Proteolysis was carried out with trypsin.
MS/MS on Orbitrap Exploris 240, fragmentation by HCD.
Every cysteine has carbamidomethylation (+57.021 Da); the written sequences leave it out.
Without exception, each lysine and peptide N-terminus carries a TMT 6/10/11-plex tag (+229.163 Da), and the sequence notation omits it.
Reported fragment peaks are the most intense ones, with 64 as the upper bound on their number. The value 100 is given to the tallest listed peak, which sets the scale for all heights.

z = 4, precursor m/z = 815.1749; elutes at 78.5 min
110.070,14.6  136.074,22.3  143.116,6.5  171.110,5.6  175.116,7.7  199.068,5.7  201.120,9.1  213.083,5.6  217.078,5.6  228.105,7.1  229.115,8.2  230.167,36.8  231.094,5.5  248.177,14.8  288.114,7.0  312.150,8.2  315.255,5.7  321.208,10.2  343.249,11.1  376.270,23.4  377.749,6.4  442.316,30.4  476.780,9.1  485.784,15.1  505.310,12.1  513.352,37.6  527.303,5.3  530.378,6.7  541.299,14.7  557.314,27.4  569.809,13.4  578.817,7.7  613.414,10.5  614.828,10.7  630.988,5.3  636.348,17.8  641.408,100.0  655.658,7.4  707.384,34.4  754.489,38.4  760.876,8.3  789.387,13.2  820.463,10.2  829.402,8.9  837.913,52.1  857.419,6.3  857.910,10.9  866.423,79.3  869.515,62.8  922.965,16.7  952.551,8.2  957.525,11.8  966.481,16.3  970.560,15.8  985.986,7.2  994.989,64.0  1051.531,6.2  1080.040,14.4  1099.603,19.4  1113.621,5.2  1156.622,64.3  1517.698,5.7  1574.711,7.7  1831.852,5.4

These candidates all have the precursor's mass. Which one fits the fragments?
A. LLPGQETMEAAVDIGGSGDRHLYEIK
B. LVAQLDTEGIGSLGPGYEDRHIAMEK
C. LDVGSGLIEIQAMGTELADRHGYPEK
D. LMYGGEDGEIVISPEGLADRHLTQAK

The answer is B.

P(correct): 0.99
Fragment matches:
| m/z | ion |
|---|---|
| 641.408 | b4 |
| 866.423 | y13^2+ |
| 1156.622 | b9 |
| 994.989 | y16^2+ |
| 869.515 | b6 |
| 837.913 | y12^2+ |
| 754.489 | b5 |
| 513.352 | b3 |
| 230.167 | tag ion |
| 707.384 | y4 |
| 442.316 | b2 |
| 557.314 | y7^2+ |
| 376.270 | y1 |
| 136.074 | imm. Y |
| 1099.603 | b8 |
| 636.348 | y3 |
| 922.965 | y14^2+ |
| 966.481 | y15^2+ |
| 970.560 | b7 |
| 110.070 | imm. H |
| 1080.040 | y18^2+ |
| 789.387 | y11^2+ |
| 505.310 | y2 |
| 957.525 | y6 |
| 343.249 | b1 |
| 857.910 | y13-NH3^2+ |
| 614.828 | y8^2+ |
| 613.414 | a4 |
| 820.463 | y5 |
| 201.120 | internal SL |
| 829.402 | y12-NH3^2+ |
| 760.876 | y10^2+ |
| 229.115 | internal LD |
| 952.551 | b7-H2O |
| 985.986 | y16-H2O^2+ |
| 288.114 | internal TEG |
| 143.116 | internal VA-CO |
| 857.419 | y13-H2O^2+ |
| 1051.531 | y17^2+ |
| 199.068 | internal DT-H2O |
| 315.255 | a1 |
| 217.078 | internal DT |
| 171.110 | internal VA |
| 213.083 | internal TE-H2O |
| 231.094 | internal TE |
| 1113.621 | y7 |